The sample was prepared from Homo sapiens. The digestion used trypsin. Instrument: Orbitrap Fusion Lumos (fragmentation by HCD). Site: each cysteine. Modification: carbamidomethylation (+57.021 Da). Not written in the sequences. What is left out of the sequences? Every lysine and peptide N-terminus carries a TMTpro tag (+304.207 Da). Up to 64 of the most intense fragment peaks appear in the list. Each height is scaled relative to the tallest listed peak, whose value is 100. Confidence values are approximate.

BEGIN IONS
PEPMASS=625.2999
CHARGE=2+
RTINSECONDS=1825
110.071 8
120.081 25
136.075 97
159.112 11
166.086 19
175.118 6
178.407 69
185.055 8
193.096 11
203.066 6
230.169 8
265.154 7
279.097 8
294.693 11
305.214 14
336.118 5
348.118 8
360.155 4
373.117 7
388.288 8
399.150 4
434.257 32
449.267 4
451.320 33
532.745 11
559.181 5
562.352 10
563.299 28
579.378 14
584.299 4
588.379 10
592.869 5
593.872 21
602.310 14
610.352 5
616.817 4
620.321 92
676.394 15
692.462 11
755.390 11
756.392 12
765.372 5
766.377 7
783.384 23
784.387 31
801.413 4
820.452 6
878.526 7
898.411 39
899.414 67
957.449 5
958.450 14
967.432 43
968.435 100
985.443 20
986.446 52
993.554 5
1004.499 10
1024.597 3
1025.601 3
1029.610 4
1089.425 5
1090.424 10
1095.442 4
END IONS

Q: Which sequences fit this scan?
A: EEGYDSVF, 0.99

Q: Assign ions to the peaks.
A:
imm. F	120.081
imm. Y	136.075
y1	166.086
y2	265.154
tag ion	305.214
internal GYD	336.118
b1	434.257
b2	563.299
b3-H2O	602.310
b3	620.321
a4	755.390
b4-H2O	765.372
b4	783.384
b5	898.411
a6	957.449
b6-H2O	967.432
b6	985.443

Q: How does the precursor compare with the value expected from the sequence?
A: Using the theoretical m/z of 625.2990, one obtains an error of +1.4 ppm.

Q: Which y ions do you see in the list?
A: y1 and y2.